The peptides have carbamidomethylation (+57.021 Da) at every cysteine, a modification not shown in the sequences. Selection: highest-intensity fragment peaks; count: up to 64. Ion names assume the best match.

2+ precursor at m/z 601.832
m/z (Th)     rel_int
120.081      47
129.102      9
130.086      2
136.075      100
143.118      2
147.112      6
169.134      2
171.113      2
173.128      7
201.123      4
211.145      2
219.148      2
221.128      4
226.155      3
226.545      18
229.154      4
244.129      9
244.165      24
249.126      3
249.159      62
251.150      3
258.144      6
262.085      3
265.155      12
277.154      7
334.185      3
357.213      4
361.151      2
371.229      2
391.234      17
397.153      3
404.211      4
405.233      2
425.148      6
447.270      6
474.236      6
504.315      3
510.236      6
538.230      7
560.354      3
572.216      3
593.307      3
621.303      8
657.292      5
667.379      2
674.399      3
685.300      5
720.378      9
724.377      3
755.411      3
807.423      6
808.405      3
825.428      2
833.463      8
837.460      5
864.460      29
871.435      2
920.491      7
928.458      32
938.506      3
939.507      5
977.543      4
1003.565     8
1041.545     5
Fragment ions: imm. F 120.08, imm. Y 136.08, b2 211.15, y2 265.16, PVH internal 334.19, b4 447.27, b5 560.35, b6 674.40, PVHINY internal 724.38, b7 837.46, b8-H2O 920.49, b8 938.51
Candidates:
1) LPVHINYTFV (moderate, 75%)

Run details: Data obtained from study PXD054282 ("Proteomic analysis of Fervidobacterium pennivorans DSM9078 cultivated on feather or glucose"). Organism of origin: Fervidobacterium pennivorans DSM 9078. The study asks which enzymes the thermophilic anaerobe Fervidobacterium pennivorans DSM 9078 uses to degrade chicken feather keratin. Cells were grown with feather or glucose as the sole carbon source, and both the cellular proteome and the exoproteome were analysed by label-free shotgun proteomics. Sample conditions: strain: DSM 9078; genome: CP003260. Proteins were digested with trypsin. The measurements were made on Orbitrap Exploris 480.